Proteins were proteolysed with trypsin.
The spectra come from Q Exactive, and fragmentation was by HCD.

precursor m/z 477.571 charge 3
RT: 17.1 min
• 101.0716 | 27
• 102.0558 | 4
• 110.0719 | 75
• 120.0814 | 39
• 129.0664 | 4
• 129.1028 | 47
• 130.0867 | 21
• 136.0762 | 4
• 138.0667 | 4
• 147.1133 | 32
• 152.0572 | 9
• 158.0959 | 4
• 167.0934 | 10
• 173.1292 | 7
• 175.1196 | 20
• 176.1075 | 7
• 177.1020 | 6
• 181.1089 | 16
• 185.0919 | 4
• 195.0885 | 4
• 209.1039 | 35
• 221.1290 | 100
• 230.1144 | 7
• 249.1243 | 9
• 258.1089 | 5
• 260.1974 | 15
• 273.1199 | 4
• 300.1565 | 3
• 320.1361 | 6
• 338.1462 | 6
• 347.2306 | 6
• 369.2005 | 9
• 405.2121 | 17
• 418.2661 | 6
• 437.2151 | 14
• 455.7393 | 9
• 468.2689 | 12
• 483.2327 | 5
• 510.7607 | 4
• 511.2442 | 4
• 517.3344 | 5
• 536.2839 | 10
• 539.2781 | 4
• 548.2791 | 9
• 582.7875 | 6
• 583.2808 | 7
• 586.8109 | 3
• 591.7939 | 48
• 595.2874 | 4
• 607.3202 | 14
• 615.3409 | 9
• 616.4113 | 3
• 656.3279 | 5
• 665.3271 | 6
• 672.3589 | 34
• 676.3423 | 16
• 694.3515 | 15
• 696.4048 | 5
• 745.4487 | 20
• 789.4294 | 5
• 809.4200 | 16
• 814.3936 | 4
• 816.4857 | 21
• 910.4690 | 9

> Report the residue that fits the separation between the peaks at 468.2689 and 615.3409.
With a residue mass of 147.0684, phenylalanine (F) matches the gap of 147.0720.

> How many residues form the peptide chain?
12 residues in total.

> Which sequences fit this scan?
TFSGQTHGFVH(cam)R [90%]

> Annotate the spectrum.
175.1196 is y1, 369.2005 is y2, 468.2689 is y3, 615.3409 is y4, 672.3589 is y5, 809.4200 is y6, 405.2121 is y6 2+, 910.4690 is y7, 455.7393 is y7 2+, 548.2791 is y9 2+, 591.7939 is y10 2+, 665.3271 is y11 2+, 249.1243 is b2, 510.7607 is y8-H2O 2+, 539.2781 is y9-H2O 2+, 582.7875 is y10-H2O 2+, 583.2808 is y10-NH3 2+, 656.3279 is y11-H2O 2+, 221.1290 is a2, 167.0934 is internal HG-CO, 195.0885 is internal HG, 230.1144 is internal QT, 273.1199 is internal SGQ, 101.0716 is imm(Q), 110.0719 is imm(H), 120.0814 is imm(F)

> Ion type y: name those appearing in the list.
y1, y2, y3, y4, y5, y6, y7, y9, y10 and y11.

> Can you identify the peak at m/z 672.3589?
The peak at m/z 672.3589 comes from y5, that is, the last 5 residues (GFVHR), charge 1+.

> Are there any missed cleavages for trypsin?
It has none.